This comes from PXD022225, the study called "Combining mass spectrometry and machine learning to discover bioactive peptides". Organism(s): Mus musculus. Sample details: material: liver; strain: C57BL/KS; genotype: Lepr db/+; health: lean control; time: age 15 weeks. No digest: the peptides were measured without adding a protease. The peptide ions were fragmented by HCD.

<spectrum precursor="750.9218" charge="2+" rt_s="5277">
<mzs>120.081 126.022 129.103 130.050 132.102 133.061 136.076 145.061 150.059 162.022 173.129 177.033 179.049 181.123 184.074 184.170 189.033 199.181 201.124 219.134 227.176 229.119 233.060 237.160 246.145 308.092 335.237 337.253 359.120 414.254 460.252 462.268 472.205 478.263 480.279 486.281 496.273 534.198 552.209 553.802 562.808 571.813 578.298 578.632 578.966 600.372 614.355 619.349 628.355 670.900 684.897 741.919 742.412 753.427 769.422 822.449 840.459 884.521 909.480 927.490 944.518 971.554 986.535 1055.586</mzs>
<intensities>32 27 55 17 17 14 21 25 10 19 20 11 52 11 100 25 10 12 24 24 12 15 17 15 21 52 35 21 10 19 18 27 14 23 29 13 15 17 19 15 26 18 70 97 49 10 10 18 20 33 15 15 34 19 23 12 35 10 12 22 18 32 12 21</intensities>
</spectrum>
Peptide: EEGARLLASKSLLN
ID confidence: 99%
Other possibilities: -
PTMs: none
Explained intensity: 22%
Bond coverage: 7 of 13
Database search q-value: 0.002
Taxon: Mus musculus
Order not fixed by the main ion series: E1-L7
Identified fragments: 133.061 y1+, 246.145 y2+, 769.422 b7+, 840.459 b8+, 927.490 b9+, 1055.586 b10+, 571.813 b11++, 628.355 b12++, 684.897 b13++, 229.119 y2-NH3+, 414.254 y8-H2O++, 822.449 b8-H2O+, 909.480 b9-H2O+, 562.808 b11-H2O++, 619.349 b12-H2O++, 741.919 precursor-H2O++, 742.412 precursor-NH3++